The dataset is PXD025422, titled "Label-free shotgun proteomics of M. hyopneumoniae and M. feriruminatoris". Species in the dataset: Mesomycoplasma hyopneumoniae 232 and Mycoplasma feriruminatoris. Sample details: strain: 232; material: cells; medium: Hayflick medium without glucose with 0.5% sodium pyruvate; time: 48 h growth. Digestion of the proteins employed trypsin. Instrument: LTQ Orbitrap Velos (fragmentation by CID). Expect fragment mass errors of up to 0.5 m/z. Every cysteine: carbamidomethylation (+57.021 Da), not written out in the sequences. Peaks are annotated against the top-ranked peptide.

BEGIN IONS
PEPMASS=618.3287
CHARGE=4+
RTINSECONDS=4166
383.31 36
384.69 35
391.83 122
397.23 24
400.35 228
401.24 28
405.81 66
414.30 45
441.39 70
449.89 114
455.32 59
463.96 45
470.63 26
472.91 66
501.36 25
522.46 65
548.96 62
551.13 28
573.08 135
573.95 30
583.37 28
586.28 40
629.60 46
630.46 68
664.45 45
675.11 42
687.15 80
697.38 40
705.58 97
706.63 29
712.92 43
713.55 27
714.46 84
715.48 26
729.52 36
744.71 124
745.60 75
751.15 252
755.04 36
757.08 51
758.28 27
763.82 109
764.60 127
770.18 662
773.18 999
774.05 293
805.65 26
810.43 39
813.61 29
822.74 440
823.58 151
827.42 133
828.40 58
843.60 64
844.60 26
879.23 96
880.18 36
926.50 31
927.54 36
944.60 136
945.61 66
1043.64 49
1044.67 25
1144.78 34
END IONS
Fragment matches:
ion	m/z
y4	501.36
y5	630.46
y6	729.52
y7	843.60
y8	944.60
y9	1043.64
y10	1144.78
y10++	573.08
y11++	629.60
y12++	687.15
y13++	744.71
y14++	773.18
y15++	822.74
y16++	879.23
y20+++	751.15
y21+++	770.18
b5	586.28
b7	827.42
b7-NH3	810.43
b13-H2O++	705.58
b6 or b13++	714.46
b7 isotope	828.40
y7 isotope	844.60
y8 isotope	945.61
y9 isotope	1044.67
Call: YGNNHQIVGDDLTVTNVEILKK
Chance of being right: 0.99
Monoisotopic mass: 2469.2864 Da | Cleavages seen: 16 of 21 | Source protein: Enolase (eno, Q601S2) | Order not shown by the fragments: N3-H5, I19-K22